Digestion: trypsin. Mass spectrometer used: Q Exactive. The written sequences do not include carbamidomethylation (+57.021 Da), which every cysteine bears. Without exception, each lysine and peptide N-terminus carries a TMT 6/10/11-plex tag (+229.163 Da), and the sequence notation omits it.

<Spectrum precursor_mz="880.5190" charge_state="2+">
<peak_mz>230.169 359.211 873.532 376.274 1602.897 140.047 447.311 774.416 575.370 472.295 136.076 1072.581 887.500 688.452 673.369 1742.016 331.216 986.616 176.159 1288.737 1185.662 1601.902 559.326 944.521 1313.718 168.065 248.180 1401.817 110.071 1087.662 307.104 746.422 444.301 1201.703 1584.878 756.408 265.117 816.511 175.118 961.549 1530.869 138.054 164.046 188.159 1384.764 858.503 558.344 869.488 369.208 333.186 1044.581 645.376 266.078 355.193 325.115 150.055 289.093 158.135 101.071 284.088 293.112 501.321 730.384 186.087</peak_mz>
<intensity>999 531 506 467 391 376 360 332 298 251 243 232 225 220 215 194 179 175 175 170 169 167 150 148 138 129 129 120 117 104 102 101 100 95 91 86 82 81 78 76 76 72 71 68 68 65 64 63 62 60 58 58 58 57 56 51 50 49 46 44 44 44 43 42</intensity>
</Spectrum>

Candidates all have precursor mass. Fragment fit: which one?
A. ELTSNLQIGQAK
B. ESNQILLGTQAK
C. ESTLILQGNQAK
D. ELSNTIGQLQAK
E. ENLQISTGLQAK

It's D: ELSNTIGQLQAK.

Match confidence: 99%
Identified fragments: Q immonium = 101.071, internal GQ = 186.087, whole tag = 230.169, a1 = 331.216, b1 = 359.211, y1 = 376.274, a2 = 444.301, y2 = 447.311, b2 = 472.295, y3-NH3 = 558.344, b3 = 559.326, y3 = 575.370, a4 = 645.376, b4 = 673.369, y4 = 688.452, a5 = 746.422, b5-H2O = 756.408, b5 = 774.416, y5 = 816.511, b6-H2O = 869.488, y6 = 873.532, b6 = 887.500, b7 = 944.521, y7 = 986.616, a8 = 1044.581, b8 = 1072.581, y8 = 1087.662, b9 = 1185.662, y9 = 1201.703, y10 = 1288.737, b10 = 1313.718, b11 = 1384.764, y11 = 1401.817